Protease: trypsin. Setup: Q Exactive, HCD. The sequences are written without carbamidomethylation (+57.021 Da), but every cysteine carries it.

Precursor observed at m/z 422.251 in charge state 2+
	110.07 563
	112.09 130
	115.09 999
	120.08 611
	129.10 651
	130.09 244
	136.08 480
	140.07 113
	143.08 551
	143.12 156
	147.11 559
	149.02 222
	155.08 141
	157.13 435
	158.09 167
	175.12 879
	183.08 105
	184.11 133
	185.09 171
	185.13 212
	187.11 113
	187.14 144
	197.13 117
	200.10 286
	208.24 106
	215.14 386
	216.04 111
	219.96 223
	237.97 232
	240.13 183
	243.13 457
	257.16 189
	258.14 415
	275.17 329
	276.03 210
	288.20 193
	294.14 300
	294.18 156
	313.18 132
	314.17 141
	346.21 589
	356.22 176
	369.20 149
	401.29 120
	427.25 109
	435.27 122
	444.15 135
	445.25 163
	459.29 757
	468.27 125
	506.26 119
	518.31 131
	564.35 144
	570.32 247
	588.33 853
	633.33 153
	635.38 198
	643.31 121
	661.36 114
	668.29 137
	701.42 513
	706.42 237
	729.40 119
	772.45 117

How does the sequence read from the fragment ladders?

A neutral mass of 842.487 Da follows from the precursor at m/z 422.251 with charge 2+.

y-ion ladder, read starting at the C-terminus, from H2O plus a proton (19.018):
y1 147.11: +128.09 = K
y2 275.17: +128.06 = Q
y3 346.21: +71.04 = A
y4 459.29: +113.08 = L/I
y5 588.33: +129.04 = E
y6 701.42: +113.09 = L/I
y7 772.45: +71.03 = A
Difference between MH+ and the last y ion: 71.04 = A

The assignment is AAIELAQK, and calculation gives its mass as 842.486 Da. These steps cannot tell L from I.

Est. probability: 99%
Fragment matches: 115.09 a2; 129.10 y1-H2O; 130.09 y1-NH3; 143.08 b2; 147.11 y1; 257.16 y2-H2O; 258.14 y2-NH3; 275.17 y2; 313.18 internal LAQ; 314.17 internal AIE; 346.21 y3; 356.22 internal IEL; 459.29 y4; 570.32 y5-H2O; 588.33 y5; 701.42 y6; 772.45 y7